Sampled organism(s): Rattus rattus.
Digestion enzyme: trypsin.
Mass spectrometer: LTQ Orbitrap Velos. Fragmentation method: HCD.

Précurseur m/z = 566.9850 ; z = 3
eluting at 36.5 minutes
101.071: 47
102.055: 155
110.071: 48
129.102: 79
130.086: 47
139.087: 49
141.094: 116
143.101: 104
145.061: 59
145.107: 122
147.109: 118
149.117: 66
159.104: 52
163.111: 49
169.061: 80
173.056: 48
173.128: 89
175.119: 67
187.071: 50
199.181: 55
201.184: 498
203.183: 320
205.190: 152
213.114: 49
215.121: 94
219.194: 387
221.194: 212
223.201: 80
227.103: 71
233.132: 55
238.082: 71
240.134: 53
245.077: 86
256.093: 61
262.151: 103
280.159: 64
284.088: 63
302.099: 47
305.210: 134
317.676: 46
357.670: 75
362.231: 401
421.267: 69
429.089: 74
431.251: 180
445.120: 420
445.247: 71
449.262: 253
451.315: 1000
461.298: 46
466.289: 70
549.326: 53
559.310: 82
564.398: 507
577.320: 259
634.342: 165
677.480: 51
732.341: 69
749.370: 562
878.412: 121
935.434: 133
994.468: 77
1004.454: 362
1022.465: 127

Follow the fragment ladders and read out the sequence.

Charge 3+ and m/z 566.9850 put the neutral mass of the precursor at 1697.933 Da.

y series, read from the C-terminus, starting from water plus a proton (19.018):
y1 451.315: +432.297 = K(+304.21)
y2 564.398: +113.083 = L/I
y3 677.480: +113.082 = L/I
Difference between MH+ and the last y ion: 1021.46 = an open gap

In the b series, reading runs from the N-terminus and begins at a proton (1.007):
b1 362.231: +361.224 = G with the terminal +304.21
b2 449.262: +87.031 = S
b3 577.320: +128.058 = Q
b4 634.342: +57.022 = G
b5 749.370: +115.028 = D
b6 878.412: +129.042 = E
b7 935.434: +57.022 = G
b8 1022.465: +87.031 = S
Final b -> MH+ less water: 658.46 = an open gap

Peptide matched to the spectrum: [+304.2054]-GSQGDEGSLLK[+304.2054], computed mass 1697.941 Da. These steps cannot tell L from I.

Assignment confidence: near certain
Interpreted peaks: imm Q (101.07) | imm E (102.06) | GS internal (145.06) | EG-H2O internal (169.06) | GD internal (173.06) | EG internal (187.07) | DE internal (245.08) | GDE-H2O internal (284.09) | GDE internal (302.10) | whole tag (305.21) | b(1) (362.23) | a(2) (421.27) | b(2)-H2O (431.25) | b(2) (449.26) | y(1) (451.32) | a(3) (549.33) | b(3)-H2O (559.31) | y(2) (564.40) | b(3) (577.32) | b(4) (634.34) | y(3) (677.48) | b(5)-NH3 (732.34) | b(5) (749.37) | b(6) (878.41) | b(7) (935.43) | a(8) (994.47) | b(8)-H2O (1004.45) | b(8) (1022.47)